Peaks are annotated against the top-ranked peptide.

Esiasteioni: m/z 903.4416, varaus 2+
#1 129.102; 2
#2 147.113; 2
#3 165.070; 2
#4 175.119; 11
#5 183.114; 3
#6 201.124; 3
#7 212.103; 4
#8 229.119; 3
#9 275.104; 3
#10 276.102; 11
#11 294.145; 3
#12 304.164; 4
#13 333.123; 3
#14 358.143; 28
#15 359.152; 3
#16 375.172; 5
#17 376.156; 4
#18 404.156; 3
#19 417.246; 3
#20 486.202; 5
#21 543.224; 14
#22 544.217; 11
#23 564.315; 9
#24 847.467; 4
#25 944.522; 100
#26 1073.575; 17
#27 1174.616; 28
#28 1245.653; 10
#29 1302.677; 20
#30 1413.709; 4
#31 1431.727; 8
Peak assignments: y1 at 175.119; a2 at 201.124; b2 at 229.119; internal M(ox)Q at 276.102; y2 at 304.164; internal M(ox)QG at 333.123; b3-H2O at 358.143; internal VM(ox)Q at 375.172; b3 at 376.156; y3 at 417.246; b4-H2O at 486.202; b5-H2O at 543.224; b5-NH3 at 544.217; y4 at 564.315; y7 at 847.467; y8 at 944.522; y9 at 1073.575; y10 at 1174.616; y11 at 1245.653; y12 at 1302.677; y13-NH3 at 1413.709
ID: EVM(ox)QGATEPPSVFLER
Chance of being right: 0.99
Modifications: oxidation on M3
Mass error: +1.2 ppm
Explained intensity: 90%
Source protein: LOC72520 protein (LOC72520, Q811J2)
Residues the ladder does not order: E1-V2, P10-V12

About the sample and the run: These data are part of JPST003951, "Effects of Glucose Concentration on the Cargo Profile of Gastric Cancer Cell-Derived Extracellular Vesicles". Sample source (organism): Mus musculus. The study asks how glucose availability shapes the cargo of extracellular vesicles released by gastric cancer cells. GAN-KP mouse gastric cancer cells were cultured in normal glucose, high glucose or long-term high glucose (a model of chronic diabetes), and EVs from the conditioned media were profiled by proteomics and transcriptomics. Sample details: strain: GAN-KP gastric cancer cells; material: extracellular vesicles from conditioned medium. Digestion of the proteins employed trypsin. The data come from Q Exactive.